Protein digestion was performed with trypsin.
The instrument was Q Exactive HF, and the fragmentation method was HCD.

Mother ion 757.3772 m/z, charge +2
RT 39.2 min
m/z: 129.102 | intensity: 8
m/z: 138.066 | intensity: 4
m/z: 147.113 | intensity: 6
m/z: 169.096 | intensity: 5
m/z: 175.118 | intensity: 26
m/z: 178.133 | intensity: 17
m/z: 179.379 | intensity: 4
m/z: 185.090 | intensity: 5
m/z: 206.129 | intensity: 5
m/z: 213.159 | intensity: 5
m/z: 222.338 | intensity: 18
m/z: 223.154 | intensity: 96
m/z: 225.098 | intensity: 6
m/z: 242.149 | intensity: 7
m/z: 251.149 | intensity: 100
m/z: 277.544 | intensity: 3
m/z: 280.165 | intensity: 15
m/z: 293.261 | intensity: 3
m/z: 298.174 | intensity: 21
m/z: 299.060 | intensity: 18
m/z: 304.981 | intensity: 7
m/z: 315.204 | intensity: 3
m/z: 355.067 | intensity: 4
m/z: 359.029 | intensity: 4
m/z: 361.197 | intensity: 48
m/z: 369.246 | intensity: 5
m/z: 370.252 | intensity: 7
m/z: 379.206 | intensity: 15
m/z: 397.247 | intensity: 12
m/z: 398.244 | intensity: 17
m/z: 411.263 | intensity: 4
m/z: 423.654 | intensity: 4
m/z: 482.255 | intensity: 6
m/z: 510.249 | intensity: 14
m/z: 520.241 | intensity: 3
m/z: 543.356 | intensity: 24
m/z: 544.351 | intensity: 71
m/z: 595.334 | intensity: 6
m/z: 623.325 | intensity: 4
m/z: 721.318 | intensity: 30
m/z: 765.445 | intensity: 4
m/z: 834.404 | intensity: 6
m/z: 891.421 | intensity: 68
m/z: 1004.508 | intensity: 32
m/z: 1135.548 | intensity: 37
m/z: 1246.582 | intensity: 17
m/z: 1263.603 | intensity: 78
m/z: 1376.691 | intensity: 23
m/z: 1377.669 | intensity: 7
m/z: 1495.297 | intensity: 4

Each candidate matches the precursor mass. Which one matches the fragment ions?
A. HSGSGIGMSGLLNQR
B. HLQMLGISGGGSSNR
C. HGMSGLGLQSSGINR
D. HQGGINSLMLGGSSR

The answer is B.

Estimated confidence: very strong, 99%
Assigned peaks: 175.12 (y1), 520.24 (y5), 721.32 (y8), 834.40 (y9), 891.42 (y10), 1004.51 (y11), 1135.55 (y12), 1263.60 (y13), 1376.69 (y14), 251.15 (b2), 379.21 (b3), 510.25 (b4), 623.33 (b5), 1246.58 (y13-NH3), 361.20 (b3-H2O), 223.15 (a2), 482.26 (a4), 595.33 (a5), 242.15 (internal-LQ)